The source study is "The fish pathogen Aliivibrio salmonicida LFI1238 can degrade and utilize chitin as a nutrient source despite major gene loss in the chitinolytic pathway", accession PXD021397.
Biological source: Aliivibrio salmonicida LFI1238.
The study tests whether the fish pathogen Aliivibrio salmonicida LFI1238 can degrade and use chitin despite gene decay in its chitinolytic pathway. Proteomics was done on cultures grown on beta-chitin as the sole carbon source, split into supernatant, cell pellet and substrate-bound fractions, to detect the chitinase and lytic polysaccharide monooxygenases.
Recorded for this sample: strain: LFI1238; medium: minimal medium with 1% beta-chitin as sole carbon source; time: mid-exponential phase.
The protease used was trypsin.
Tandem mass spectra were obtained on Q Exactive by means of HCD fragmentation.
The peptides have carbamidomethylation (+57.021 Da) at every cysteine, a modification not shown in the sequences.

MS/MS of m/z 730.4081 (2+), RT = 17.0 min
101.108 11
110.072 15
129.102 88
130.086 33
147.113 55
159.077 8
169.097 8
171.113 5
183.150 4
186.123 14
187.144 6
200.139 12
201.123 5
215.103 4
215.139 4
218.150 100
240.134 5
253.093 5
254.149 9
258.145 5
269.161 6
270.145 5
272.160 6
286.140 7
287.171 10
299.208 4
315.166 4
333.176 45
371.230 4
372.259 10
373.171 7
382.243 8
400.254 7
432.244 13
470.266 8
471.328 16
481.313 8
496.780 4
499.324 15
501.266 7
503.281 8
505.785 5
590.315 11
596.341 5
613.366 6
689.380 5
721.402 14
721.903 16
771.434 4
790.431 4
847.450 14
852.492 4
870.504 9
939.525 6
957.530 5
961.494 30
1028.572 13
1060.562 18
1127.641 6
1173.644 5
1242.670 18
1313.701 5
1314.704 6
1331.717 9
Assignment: KGTLVNGTVSAVDAK
Confidence: 0.99
PTMs: none; Chemical formula: C62H110N18O22; Error: -1.8 ppm; Share of listed intensity explained: 95%; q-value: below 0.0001; Species: Aliivibrio salmonicida; Precursor neutral mass: 1458.802 Da
Marked peaks: 101.108 [a1], 129.102 [y1-H2O], 130.086 [y1-NH3], 147.113 [y1], 159.077 [internal-GT], 169.097 [b2-NH3], 171.113 [internal-AV], 186.123 [b2], 187.144 [internal-TL-CO], 200.139 [y2-H2O], 201.123 [y2-NH3], 215.103 [internal-VD], 215.139 [internal-TL], 218.150 [y2], 240.134 [internal-GTV-H2O], 254.149 [internal-GTL-H2O], 258.145 [internal-GTV], 269.161 [b3-H2O], 270.145 [b3-NH3], 272.160 [internal-GTL], 286.140 [internal-AVD], 287.171 [b3], 315.166 [y3-H2O], 333.176 [y3], 371.230 [internal-GTLV], 372.259 [a4], 373.171 [internal-SAVD], 382.243 [b4-H2O], 400.254 [b4], 432.244 [y4], 470.266 [b10-H2O²⁺], 471.328 [a5], 481.313 [b5-H2O], 499.324 [b5], 503.281 [y5], 505.785 [b11-H2O²⁺], 590.315 [y6], 596.341 [b6-NH3], 613.366 [b6], 689.380 [y7], 721.402 [parent-H2O²⁺], 721.903 [parent-H2O²⁺+i], 771.434 [b8], 790.431 [y8], 847.450 [y9], 852.492 [b9-H2O], 870.504 [b9], 939.525 [b10-H2O], 957.530 [b10], 961.494 [y10], 1028.572 [b11], 1060.562 [y11], 1127.641 [b12], 1173.644 [y12], 1242.670 [b13], 1313.701 [b14], 1314.704 [b14+i], 1331.717 [y14]